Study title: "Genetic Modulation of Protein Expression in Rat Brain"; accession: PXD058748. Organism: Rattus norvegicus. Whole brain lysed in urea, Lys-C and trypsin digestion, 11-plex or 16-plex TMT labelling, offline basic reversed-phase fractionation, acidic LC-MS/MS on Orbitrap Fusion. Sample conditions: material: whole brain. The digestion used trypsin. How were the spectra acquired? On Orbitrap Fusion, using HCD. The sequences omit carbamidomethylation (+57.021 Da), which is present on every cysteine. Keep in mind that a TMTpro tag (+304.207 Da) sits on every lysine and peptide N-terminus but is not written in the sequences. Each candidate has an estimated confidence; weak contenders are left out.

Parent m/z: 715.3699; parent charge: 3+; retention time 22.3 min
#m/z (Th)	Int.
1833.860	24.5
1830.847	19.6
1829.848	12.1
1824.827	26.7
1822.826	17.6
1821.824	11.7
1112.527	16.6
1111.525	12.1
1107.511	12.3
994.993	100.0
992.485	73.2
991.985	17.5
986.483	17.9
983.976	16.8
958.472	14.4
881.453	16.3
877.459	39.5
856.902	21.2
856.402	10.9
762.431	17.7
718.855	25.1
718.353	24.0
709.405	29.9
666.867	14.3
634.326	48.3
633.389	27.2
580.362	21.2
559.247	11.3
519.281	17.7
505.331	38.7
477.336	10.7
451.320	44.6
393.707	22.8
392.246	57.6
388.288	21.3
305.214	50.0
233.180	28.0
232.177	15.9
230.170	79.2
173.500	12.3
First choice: SIQEDTERGDEEK [99%]
Modified residues: only the fixed ones
Formula: C76[13C]14H148N20[15N]4O35
Calculated monoisotopic mass: 2143.0890 Da
Precursor error: -0.5 ppm
Cleavages seen: 10 of 12
Observed mass: 2143.088 Da
Stretches of unproven order: T6-E7, G9-D10
What each peak is:
451.320,y1
580.362,y2
709.405,y3
881.453,y5
519.281,y6(2+)
634.326,y8(2+)
392.246,b1
505.331,b2
633.389,b3
762.431,b4
877.459,b5
718.353,b10(2+)
477.336,a2
305.214,whole tag
718.855,b10(2+) iso1